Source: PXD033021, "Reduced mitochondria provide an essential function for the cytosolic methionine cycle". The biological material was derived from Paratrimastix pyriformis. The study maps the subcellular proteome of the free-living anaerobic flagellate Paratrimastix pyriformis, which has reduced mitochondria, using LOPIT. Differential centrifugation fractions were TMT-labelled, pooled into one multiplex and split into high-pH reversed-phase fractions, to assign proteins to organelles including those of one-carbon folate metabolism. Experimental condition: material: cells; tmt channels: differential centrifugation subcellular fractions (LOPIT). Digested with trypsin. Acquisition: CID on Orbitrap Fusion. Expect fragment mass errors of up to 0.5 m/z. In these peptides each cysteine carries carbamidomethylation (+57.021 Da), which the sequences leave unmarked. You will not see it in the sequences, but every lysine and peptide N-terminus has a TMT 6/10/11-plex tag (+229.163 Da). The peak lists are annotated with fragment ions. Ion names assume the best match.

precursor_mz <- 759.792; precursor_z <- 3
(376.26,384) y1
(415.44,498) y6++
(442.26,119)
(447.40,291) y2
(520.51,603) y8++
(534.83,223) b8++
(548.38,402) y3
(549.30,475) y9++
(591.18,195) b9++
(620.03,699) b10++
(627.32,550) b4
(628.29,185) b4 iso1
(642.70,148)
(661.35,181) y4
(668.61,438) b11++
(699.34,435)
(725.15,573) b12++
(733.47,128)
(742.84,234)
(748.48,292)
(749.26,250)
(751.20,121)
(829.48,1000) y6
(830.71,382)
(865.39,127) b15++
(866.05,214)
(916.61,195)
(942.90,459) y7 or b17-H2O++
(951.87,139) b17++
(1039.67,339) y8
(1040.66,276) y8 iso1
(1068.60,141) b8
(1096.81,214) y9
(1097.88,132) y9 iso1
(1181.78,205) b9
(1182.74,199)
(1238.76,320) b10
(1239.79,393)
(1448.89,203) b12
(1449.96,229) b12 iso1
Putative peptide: GINLPQTDLGPLPALTAK
Conf.: 0.99
Modified residues: only the fixed ones
Chemical formula: C98[13C]8H179N23[15N]2O29
Calculated mass: 2276.3510 Da
Bond coverage: 10 of 17
Neutral mass: 2276.354 Da
Order not shown by the fragments: G1-L4, P5-D8, P13-A14